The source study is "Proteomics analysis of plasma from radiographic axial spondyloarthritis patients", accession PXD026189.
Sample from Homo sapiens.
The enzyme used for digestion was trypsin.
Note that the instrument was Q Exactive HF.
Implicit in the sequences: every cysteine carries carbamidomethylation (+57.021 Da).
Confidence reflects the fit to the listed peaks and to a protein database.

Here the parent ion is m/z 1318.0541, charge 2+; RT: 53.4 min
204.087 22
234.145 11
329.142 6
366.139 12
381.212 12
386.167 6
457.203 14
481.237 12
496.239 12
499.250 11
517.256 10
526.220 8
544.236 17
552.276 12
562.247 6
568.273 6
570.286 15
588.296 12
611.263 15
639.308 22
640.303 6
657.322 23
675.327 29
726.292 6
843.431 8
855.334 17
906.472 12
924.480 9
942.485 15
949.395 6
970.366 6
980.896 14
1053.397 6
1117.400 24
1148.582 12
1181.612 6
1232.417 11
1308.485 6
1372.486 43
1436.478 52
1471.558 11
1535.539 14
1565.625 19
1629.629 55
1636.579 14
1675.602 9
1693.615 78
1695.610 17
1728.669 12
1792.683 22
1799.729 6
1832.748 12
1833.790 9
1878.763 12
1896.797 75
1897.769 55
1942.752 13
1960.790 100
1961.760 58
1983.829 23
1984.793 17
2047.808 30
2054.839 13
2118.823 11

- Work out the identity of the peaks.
  234.145	y(2) +SK
381.212	y(3) +F
496.239	y(4) +D
611.263	y(5) +D
726.292	y(6) +D
855.334	y(7) +E
970.366	y(8) +D
1117.400	y(9) +M[Oxidation]
1232.417	y(10) +D
1436.478	y(12) +GM[Oxidation]
1535.539	y(13) +V
1636.579	y(14) +T
1693.615	y(15) +G
1792.683	y(16) +V
1960.790	y(18) +PA
980.896	y(18) 2+
2047.808	y(19) +S
2118.823	y(20) +A
517.256	b(6)
588.296	b(7) +A
675.327	b(8) +S
843.431	b(10) +PA
942.485	b(11) +V
1053.397	y(9)-CH4SO
1372.486	y(12)-CH4SO
1675.602	y(15)-H2O
1799.729	y(17)-CH4SO
1942.752	y(18)-H2O
2054.839	y(20)-CH4SO
499.250	b(6)-H2O
570.286	b(7)-H2O
657.322	b(8)-H2O
924.480	b(11)-H2O
1181.612	b(14)-H2O

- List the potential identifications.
  GISTSAASPAVGTVGM[Oxidation]DM[Oxidation]DEDDDFSK
Confidence: 0.99
Not ruled out: none in contention